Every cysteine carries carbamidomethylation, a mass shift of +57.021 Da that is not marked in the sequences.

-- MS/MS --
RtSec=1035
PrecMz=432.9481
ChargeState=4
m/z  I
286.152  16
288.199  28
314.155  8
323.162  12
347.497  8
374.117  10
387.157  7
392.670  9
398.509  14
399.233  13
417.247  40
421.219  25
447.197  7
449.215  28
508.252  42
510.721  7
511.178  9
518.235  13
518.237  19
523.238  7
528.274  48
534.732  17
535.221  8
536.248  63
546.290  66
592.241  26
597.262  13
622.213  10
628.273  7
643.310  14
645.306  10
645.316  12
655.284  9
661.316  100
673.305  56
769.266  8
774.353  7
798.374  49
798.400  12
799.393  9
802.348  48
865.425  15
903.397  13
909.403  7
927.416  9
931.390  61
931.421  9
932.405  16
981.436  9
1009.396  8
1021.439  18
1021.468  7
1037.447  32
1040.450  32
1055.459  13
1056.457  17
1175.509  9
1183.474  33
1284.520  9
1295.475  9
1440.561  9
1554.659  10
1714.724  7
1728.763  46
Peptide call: REYSHEEHDEEIR [near certain]
PTMs: none | Precursor error: +7.7 ppm | Measured neutral mass: 1727.763 Da | Residues whose order the peaks leave open: R1-E2
Peak identities:
* 286.152 = b2
* 288.199 = y2
* 374.117 = DEE internal
* 392.670 = b6-18^2+
* 398.509 = y9^3+
* 399.233 = y3-18
* 417.247 = y3
* 421.219 = a3
* 449.215 = b3
* 508.252 = a4
* 511.178 = EEHD internal
* 518.235 = b4-18
* 528.274 = y4-18
* 534.732 = b8^2+
* 536.248 = b4
* 546.290 = y4
* 592.241 = b9^2+
* 597.262 = y9^2+
* 643.310 = y5-18
* 645.306 = a5
* 661.316 = y5
* 673.305 = b5
* 774.353 = a6
* 798.374 = y6
* 802.348 = b6
* 903.397 = a7
* 909.403 = y7-18
* 927.416 = y7
* 931.390 = b7
* 1056.457 = y8
* 1175.509 = y9-18
* 1183.474 = b9
* 1295.475 = b10-17
* 1554.659 = b12
* 1728.763 = precursor

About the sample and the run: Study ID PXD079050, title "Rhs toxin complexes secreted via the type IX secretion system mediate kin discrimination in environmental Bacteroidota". Sample species: Chryseobacterium nematophagum. Sample details: material: culture supernatant (secreted proteins); genotype: wild type; time: overnight culture; extract: TCA precipitation. The proteins had been digested by trypsin. The instrument was timsTOF HT.